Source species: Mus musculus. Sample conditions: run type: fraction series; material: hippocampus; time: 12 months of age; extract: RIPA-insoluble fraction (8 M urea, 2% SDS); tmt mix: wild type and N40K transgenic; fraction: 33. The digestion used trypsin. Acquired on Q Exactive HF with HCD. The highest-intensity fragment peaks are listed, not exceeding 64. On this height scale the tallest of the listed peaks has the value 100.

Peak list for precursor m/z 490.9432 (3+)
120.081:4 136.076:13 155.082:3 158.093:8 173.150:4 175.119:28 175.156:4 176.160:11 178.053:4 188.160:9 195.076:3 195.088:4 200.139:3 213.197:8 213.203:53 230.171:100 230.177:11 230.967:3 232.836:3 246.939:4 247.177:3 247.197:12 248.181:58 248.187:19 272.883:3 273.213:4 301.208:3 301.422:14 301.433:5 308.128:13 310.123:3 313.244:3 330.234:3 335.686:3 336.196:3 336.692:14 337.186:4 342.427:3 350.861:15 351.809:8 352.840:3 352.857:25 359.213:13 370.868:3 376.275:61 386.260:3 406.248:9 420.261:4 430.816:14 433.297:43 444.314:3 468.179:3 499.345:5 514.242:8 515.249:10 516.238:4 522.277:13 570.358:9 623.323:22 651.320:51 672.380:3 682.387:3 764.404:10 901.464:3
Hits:
* [TMT6plex]-EYEIHHGK[TMT6plex] (prob. 99%)
Modified residues: a TMT 6/10/11-plex tag on the N-terminus and a TMT 6/10/11-plex tag on K8
Bonds covered: 7 of 7
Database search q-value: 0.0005
Organism: Mus musculus
Order taken from the database: none
Assignments: 376.275 -> y1, 433.297 -> y2, 570.358 -> y3, 359.213 -> b1, 522.277 -> b2, 651.320 -> b3, 764.404 -> b4, 901.464 -> b5, 623.323 -> a3, 136.076 -> imm Y, 230.171 -> whole tag